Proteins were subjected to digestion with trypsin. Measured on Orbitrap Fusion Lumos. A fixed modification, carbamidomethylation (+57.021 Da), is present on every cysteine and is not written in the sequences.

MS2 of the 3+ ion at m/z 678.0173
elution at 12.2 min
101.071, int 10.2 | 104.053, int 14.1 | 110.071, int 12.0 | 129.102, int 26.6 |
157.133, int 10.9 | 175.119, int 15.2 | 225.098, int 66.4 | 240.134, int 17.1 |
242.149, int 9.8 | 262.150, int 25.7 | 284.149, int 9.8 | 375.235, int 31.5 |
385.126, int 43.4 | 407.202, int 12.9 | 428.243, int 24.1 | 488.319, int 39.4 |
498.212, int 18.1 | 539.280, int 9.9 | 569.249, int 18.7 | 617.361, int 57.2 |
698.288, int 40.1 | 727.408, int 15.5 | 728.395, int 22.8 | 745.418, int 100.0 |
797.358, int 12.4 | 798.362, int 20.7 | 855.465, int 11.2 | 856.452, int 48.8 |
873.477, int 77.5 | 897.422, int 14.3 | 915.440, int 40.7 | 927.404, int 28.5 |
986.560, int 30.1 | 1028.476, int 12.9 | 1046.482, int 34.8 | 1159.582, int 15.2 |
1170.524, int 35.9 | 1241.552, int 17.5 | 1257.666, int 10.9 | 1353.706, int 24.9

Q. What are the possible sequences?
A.
- EKLNATEEMLQQELLSR (99%)

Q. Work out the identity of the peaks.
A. y1 175.119, y2 262.150, y3 375.235, y4 488.319, y5 617.361, y6 745.418, y7 873.477, y8 986.560, b8 915.440, b9 1046.482, y6-H2O 727.408, y6-NH3 728.395, y7-H2O 855.465, y7-NH3 856.452, b2-H2O 240.134, b5-NH3 539.280, b8-H2O 897.422, b9-H2O 1028.476, int LQ 242.149, imm(Q) 101.071, imm(M) 104.053

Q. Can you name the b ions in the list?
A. b8 and b9.

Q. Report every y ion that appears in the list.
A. y1, y2, y3, y4, y5, y6, y7 and y8.

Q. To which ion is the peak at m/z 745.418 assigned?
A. m/z 745.418 is y6: the last 6 residues (QELLSR), charge 1+.